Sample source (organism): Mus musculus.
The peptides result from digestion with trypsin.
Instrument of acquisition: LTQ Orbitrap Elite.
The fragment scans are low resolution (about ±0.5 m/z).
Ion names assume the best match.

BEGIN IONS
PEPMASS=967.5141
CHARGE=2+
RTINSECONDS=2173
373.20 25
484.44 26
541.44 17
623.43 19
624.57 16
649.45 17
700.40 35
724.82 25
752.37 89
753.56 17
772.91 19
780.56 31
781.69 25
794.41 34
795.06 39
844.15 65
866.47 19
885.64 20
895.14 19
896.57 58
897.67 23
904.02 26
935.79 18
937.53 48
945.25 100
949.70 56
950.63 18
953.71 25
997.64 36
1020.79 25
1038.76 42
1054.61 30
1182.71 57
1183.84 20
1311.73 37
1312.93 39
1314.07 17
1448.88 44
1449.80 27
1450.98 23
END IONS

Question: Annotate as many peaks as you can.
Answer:
| m/z | ion |
|---|---|
| 484.44 | y4 |
| 700.40 | y6 +SE |
| 896.57 | y8 +PV |
| 997.64 | y9 +T |
| 1182.71 | y10 +K[+57.0215] |
| 1311.73 | y11 +E |
| 1448.88 | y12 +H |
| 724.82 | y12++ |
| 373.20 | b3 +VC[+57.0215]L |
| 623.43 | b5 +LH |
| 752.37 | b6 +E |
| 937.53 | b7 +K[+57.0215] |
| 794.41 | b13++ |
| 844.15 | b14++ +V |
| 753.56 | b6 13C |
| 897.67 | y8 13C |
| 1183.84 | y10 13C |
| 1449.80 | y12 13C |

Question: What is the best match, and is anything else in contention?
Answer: VC[+57.0215]LLHEK[+57.0215]TPVSEHVTK [strong]

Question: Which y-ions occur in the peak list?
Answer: y4, y6, y8, y9, y10, y11 and y12.

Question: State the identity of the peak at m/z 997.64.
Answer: The peak at m/z 997.64 is assigned to y9, which represents the last 9 residues (TPVSEHVTK), charge 1+.